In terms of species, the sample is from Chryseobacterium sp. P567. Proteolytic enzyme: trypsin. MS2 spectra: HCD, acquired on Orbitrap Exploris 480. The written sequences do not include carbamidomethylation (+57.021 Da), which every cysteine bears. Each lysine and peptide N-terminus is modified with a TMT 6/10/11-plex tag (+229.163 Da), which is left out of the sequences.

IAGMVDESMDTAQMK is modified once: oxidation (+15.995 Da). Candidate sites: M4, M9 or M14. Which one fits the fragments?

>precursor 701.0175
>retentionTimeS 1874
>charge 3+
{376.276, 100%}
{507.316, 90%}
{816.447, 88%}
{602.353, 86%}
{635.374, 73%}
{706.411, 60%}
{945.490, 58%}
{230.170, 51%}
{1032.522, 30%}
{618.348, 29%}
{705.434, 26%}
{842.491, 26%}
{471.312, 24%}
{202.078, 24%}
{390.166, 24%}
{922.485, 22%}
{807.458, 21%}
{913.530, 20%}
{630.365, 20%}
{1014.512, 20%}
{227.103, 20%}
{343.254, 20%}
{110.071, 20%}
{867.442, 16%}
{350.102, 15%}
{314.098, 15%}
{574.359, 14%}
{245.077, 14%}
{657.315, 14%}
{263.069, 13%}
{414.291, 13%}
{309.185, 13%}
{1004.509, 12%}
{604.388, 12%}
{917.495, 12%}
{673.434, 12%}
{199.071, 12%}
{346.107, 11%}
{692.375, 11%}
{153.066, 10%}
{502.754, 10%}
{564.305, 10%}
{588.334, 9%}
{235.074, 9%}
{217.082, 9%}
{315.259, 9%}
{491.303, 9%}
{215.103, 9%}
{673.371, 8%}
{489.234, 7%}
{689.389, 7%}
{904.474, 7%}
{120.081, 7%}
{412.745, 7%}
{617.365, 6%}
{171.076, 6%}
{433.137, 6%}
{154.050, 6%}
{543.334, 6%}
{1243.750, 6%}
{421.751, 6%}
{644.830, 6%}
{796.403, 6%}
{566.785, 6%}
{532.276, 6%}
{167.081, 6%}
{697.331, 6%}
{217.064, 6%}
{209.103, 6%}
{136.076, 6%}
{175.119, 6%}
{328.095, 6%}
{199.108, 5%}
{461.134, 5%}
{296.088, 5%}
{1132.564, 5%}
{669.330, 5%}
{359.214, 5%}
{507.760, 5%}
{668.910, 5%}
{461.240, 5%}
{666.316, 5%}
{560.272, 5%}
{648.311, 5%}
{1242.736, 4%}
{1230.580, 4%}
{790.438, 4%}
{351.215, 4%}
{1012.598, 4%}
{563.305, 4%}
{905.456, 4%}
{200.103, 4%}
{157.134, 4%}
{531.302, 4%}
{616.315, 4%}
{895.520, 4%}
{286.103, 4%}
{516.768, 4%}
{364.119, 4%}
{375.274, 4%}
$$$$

The fragment evidence, b4 at 602.353, b6 at 816.447 and b7 at 945.490, agrees with M9 but not with M4. y2 at 507.316, y3 at 635.374 and y4 at 706.411 will fit M9 but will not fit M14. The modification is located at M9, i.e. IAGMVDESM[Oxidation]DTAQMK.

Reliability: almost certain
Matched peaks: int(ES-H2O) (199.071); int(AQ) (200.103); int(VD) (215.103); int(SM[Oxidation]-H2O) (217.064); int(ES) (217.082); whole tag (230.170); int(SM[Oxidation]) (235.074); int(DE) (245.077); int(M[Oxidation]D) (263.069); a1 (315.259); b1 (343.254); int(ESM[Oxidation]-H2O) (346.107); int(SM[Oxidation]D) (350.102); int(ESM[Oxidation]) (364.119); y1 (376.276); b2 (414.291); b3 (471.312); y2 (507.316); a4 (574.359); b4 (602.353); y3-H2O (617.365); y3-NH3 (618.348); y3 (635.374); y4-NH3 (689.389); y4 (706.411); y5-NH3 (790.438); y5 (807.458); b6 (816.447); y6-H2O (904.474); y6-NH3 (905.456); a7 (917.495); y6 (922.485); b7 (945.490); b8-H2O (1014.512); b8 (1032.522); b10-CH4SO (1230.580)